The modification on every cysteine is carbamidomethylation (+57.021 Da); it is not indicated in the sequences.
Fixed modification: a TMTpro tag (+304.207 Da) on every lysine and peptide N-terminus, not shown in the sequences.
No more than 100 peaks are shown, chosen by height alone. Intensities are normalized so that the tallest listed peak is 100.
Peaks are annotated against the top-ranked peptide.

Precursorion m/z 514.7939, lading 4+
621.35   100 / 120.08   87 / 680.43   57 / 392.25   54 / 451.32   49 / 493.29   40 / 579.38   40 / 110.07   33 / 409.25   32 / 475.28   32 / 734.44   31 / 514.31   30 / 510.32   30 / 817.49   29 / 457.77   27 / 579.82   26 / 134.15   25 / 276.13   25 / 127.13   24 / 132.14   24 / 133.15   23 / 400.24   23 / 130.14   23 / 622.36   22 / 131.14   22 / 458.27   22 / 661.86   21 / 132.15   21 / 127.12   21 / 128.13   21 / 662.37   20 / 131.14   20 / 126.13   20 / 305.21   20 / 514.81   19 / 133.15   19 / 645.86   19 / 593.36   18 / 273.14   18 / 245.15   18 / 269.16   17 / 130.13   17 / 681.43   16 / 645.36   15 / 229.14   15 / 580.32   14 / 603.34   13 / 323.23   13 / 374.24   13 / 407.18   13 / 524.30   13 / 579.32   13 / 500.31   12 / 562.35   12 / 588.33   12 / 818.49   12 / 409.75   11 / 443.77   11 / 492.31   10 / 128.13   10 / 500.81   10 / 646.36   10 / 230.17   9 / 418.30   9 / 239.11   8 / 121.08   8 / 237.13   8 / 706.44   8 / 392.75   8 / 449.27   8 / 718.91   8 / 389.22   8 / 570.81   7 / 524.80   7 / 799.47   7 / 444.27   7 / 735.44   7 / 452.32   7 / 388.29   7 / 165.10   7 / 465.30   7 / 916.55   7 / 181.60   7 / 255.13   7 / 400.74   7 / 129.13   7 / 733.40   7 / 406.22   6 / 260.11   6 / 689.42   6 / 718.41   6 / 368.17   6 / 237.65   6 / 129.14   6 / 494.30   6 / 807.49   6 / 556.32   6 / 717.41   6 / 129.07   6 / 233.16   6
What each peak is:
  451.32 y1 +K
  579.38 y2 +Q
  680.43 y3 +T
  817.49 y4 +H
  409.25 y4²⁺
  916.55 y5 +V
  524.30 y6²⁺ +M
  588.33 y7²⁺ +Q
  661.86 y8²⁺ +F
  718.41 y9²⁺ +L
  392.25 b1 +S
  493.29 b2 +T
  621.35 b3 +Q
  734.44 b4 +L
  562.35 y2-NH3
  799.47 y4-H2O
  400.24 y4-H2O²⁺
  579.32 y7-H2O²⁺
  579.82 y7-NH3²⁺
  475.28 b2-H2O
  603.34 b3-H2O
  717.41 b4-NH3
  465.30 a2
  593.36 a3
  706.44 a4
  237.13 int(VH)
  239.11 int(HT)
  260.11 int(QM)
  276.13 int(FQ)
  368.17 int(MVH)
  389.22 int(QLF)
  407.18 int(FQM)
  110.07 imm H
  120.08 imm F
  305.21 cleaved tag
  126.13 tag reporter
  127.12 tag reporter
  127.13 tag reporter
  128.13 tag reporter
  128.13 tag reporter
  129.13 tag reporter
  129.14 tag reporter
  130.13 tag reporter
  130.14 tag reporter
  131.14 tag reporter
  131.14 tag reporter
  132.14 tag reporter
  132.15 tag reporter
  133.15 tag reporter
  133.15 tag reporter
  134.15 tag reporter
  121.08 imm F+i
  400.74 y4-H2O²⁺+i
  409.75 y4²⁺+i
  452.32 y1+i
  494.30 b2+i
  524.80 y6²⁺+i
  580.32 y7-NH3²⁺+i
  622.36 b3+i
  662.37 y8²⁺+i
  681.43 y3+i
  718.91 y9²⁺+i
  735.44 b4+i
  818.49 y4+i
Peptide matches:
  STQLFQMVHTQK | 99%
Modifications: only the fixed ones
Matched intensity: 75%
Bonds covered: 11 of 11
Precursor neutral mass: 2055.146 Da

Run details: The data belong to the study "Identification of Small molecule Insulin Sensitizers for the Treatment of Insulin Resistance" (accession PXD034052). The sample was prepared from Mus musculus. The peptides result from digestion with trypsin. MS2 spectra: HCD, acquired on Orbitrap Eclipse.